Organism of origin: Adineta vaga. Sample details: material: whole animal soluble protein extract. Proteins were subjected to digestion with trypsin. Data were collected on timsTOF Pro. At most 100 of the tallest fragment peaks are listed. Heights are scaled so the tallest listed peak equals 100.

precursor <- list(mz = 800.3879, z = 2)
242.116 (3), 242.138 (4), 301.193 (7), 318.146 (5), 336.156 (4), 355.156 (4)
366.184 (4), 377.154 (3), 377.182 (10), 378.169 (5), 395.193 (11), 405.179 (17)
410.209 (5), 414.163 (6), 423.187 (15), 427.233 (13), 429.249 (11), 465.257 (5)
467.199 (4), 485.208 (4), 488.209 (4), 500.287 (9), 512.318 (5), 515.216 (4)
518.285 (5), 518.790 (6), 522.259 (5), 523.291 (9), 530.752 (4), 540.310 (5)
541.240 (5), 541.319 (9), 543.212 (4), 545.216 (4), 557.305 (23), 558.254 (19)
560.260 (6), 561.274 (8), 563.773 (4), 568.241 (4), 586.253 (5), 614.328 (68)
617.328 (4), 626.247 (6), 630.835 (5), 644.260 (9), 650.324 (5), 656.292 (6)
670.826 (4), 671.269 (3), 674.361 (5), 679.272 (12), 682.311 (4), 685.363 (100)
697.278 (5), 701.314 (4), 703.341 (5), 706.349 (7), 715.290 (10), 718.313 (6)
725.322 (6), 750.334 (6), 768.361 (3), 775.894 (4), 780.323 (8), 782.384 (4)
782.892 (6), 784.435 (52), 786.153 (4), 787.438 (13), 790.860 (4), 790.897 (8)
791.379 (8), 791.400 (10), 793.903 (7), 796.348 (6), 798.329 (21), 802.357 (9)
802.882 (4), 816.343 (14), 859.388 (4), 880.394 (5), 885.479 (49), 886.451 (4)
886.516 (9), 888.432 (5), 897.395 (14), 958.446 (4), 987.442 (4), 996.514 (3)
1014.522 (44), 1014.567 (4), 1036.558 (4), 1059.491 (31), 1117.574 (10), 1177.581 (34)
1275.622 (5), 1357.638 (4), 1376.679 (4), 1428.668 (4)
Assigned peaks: 685.363 = y9; 614.328 = y8; 784.435 = y10; 885.479 = y11; 1014.522 = y12; 1177.581 = y13; 557.305 = y7; 798.329 = b7-H2O; 558.254 = a5; 405.179 = b4-H2O; 423.187 = b4; 816.343 = b7; 897.395 = b8-H2O; 429.249 = y5; 395.193 = a4; 715.290 = b6; 500.287 = y6; 791.379 = precursor-H2O++; 301.193 = y3; 414.163 = internal-SYY; 697.278 = b6-H2O; 586.253 = b5; 568.241 = b5-H2O; 543.212 = internal-SYYE; 670.826 = y14++; 515.216 = internal-TSYY; 242.116 = b3-H2O; 996.514 = y12-H2O
Peptide call: ATSYYETVAGGAGAGPK, probability 99%
PTMs: none
Molecular formula: C70H106N18O25
Theoretical neutral mass: 1598.7577 Da
Matched intensity: 57%
Bonds covered: 11 of 16
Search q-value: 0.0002
Source protein: 5-oxoprolinase (XAT740_LOCUS22880, A0A814VDI0)
Location: 1046-1062
Precursor neutral mass: 1598.761 Da
Residues whose order the peaks leave open: A1-S3, G13-A14, G15-K17